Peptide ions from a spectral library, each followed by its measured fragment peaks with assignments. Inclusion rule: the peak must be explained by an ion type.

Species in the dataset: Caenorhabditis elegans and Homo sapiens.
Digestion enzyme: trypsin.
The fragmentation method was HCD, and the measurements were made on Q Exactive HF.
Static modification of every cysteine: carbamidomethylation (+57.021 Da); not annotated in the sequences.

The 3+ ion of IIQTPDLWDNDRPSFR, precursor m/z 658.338
175.1195	47 (y(1))
185.0924	17 (internal PS)
199.1806	100 (a(2))
213.0868	34 (internal PD)
227.1752	26 (b(2))
242.1500	21 (internal IQ)
326.1714	16 (internal PDL)
331.6910	16 (y(5)^2+)
446.2210	29 (y(7)^2+)
506.2707	21 (y(4))
596.7770	19 (y(9)^2+)
653.3217	60 (y(10)^2+)
662.3691	17 (y(5))
710.8317	21 (y(11)^2+)
759.3632	96 (y(12)^2+)
809.8878	44 (y(13)^2+)
864.9023	18 (y(14)-H2O^2+)
865.4019	42 (y(14)-NH3^2+)
873.9120	31 (y(14)^2+)
Match confidence: 99%

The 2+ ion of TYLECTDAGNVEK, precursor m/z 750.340
129.1024	21 (y(1)-H2O)
130.0870	10 (y(1)-NH3)
133.0436	4 (imm. C(cam))
136.0761	16 (imm. Y)
147.1128	20 (y(1))
215.1392	21 (internal LE-CO)
237.1236	100 (a(2))
243.1329	14 (internal LE)
249.1584	4 (internal YL-CO)
258.1449	13 (y(2)-H2O)
265.1183	60 (b(2))
276.1557	7 (y(2))
277.1553	5 (internal YL)
377.1117	4 (internal CTD)
378.2027	8 (b(3))
497.2174	4 (y(9)^2+)
546.2959	9 (y(5))
617.3316	12 (y(6))
732.3489	12 (y(7))
833.4001	14 (y(8))
993.4301	23 (y(9))
1104.4648	4 (y(10)-H2O)
1122.4806	15 (y(10))
1235.5641	12 (y(11))
Match confidence: 99%

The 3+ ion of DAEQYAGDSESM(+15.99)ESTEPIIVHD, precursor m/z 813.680
183.1492	22 (internal PI-CO)
185.1651	16 (internal IV-CO)
187.0717	52 (b(2))
199.1794	29 (internal II-CO)
211.1439	26 (internal PI)
213.1601	31 (internal IV)
227.1754	17 (internal II)
240.0976	34 (internal EQ-H2O)
258.1081	31 (internal EQ)
271.1036	100 (y(2))
316.1138	33 (b(3))
324.2286	26 (internal PII)
326.2426	40 (internal IIV)
332.1082	19 (internal DSE)
347.1995	21 (y(6)^2+)
364.1167	16 (internal ESM(+15.99))
370.1712	50 (y(3))
423.2970	16 (internal PIIV)
444.1711	18 (b(4))
483.2560	29 (y(4))
560.3542	17 (internal PIIVH)
607.2365	27 (b(5))
678.2791	17 (b(6))
693.3930	72 (y(6))
923.4847	20 (y(8))
1010.5082	19 (y(9))
Match confidence: 99%

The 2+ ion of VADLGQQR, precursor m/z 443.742
72.0815	100 (imm. V)
84.0451	8 (imm. Q-NH3)
86.0972	30 (imm. L/I)
101.0714	10 (imm. Q)
143.1180	68 (a(2))
158.0931	5 (y(1)-NH3)
171.1130	39 (b(2))
175.1189	22 (y(1))
286.1401	29 (b(3))
471.2321	6 (y(4)-NH3)
488.2580	40 (y(4))
601.3419	38 (y(5))
716.3701	43 (y(6))
787.4045	29 (y(7))
Match confidence: 99%

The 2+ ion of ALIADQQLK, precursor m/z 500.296
84.0452	5 (imm. Q-NH3)
84.0815	9 (imm. K-NH3)
86.0970	100 (imm. L/I)
101.0714	8 (imm. Q)
129.1024	10 (y(1)-H2O)
130.0866	7 (y(1)-NH3)
147.1128	13 (y(1))
157.1336	53 (a(2))
185.1285	33 (b(2))
257.1237	4 (internal QQ)
260.1960	4 (y(2))
315.1299	5 (internal ADQ)
372.1496	4 (internal DQQ)
443.1887	6 (internal ADQQ)
516.3133	5 (y(4))
631.3409	10 (y(5))
702.3784	26 (y(6))
815.4642	14 (y(7))
Match confidence: 99%